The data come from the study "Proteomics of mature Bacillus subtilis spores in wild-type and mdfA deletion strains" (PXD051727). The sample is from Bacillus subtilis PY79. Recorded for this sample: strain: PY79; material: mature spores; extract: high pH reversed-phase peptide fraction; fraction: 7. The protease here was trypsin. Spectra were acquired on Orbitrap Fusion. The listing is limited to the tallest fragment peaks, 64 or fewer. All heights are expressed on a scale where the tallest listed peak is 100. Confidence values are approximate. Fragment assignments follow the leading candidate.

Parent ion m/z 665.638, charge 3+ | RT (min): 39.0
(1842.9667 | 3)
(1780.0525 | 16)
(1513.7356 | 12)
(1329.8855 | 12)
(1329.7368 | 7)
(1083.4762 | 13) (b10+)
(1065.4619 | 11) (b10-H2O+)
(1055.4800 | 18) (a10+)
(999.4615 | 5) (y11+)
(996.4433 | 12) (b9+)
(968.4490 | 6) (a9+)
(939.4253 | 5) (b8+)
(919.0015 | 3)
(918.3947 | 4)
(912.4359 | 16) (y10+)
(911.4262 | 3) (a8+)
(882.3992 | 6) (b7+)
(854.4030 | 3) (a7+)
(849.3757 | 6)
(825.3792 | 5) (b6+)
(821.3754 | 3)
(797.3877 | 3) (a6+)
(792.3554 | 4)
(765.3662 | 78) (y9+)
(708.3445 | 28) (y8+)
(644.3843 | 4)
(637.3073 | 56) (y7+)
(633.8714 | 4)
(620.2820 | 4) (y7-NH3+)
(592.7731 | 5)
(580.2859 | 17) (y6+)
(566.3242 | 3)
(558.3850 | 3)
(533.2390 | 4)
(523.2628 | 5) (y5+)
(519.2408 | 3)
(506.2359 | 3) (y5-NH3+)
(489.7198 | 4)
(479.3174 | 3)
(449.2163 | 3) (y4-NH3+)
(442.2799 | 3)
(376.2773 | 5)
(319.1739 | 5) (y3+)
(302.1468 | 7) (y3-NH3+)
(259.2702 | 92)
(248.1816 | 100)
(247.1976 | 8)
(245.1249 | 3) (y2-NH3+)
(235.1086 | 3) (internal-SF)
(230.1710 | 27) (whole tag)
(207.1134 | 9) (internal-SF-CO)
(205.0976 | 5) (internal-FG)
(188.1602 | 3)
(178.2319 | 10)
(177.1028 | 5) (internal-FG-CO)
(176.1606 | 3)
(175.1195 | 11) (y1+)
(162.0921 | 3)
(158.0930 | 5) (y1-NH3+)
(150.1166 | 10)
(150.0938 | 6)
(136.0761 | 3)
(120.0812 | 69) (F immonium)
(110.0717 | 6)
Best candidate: [+229.1629]-FSSC[+57.0215]GGGGGSFGAGGGFGSR - 0.99
PTMs: a TMT 6/10/11-plex tag on the N-terminus and carbamidomethylation on C4 | Theoretical neutral mass: 1993.8904 Da | Cleavages seen: 12 of 19 | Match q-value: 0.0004 | Taxon: Homo sapiens | Neutral mass: 1993.892 Da | Residues the ladder does not order: F1-G6, G16-F17, G18-S19